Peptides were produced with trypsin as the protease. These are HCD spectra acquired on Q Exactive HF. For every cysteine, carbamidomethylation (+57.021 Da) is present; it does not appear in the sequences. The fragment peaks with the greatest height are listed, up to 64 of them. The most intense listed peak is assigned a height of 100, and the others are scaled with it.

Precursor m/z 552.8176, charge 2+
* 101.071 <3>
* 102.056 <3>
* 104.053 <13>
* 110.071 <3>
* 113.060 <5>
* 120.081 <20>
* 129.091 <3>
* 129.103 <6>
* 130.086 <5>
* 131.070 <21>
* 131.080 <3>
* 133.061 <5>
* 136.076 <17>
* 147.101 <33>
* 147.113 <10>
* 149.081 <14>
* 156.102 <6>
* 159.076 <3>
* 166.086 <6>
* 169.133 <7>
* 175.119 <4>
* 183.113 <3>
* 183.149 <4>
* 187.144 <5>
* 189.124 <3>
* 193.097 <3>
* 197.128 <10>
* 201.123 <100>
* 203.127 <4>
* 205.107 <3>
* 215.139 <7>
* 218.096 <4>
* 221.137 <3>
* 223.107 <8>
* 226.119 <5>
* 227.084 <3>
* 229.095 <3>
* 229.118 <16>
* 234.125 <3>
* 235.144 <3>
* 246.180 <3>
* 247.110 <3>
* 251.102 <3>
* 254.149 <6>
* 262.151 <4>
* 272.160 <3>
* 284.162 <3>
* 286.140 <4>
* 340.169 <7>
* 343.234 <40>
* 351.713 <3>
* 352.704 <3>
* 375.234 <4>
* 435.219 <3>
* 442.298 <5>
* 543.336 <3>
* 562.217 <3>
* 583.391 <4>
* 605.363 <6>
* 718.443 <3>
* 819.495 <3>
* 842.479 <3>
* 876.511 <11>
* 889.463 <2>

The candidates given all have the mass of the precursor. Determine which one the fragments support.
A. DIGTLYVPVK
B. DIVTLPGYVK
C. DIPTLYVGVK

DIGTLYVPVK, option A. Ion matches (b and y): 10 for A, 4 for B and 4 for C.

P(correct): 0.99
Peak annotations:
* 201.123 = a2+
* 343.234 = y3+
* 136.076 = imm(Y)
* 229.118 = b2+
* 876.511 = y8+
* 147.113 = y1+
* 197.128 = int VP
* 169.133 = int VP-CO
* 215.139 = int TL
* 129.103 = y1-H2O+
* 254.149 = int IGT-H2O
* 605.363 = y5+
* 187.144 = int TL-CO
* 442.298 = y4+
* 130.086 = y1-NH3+
* 286.140 = b3+
* 272.160 = int IGT
* 435.219 = int GTLY
* 159.076 = int GT
* 718.443 = y6+
* 131.080 = int GT-CO
* 819.495 = y7+
* 246.180 = y2+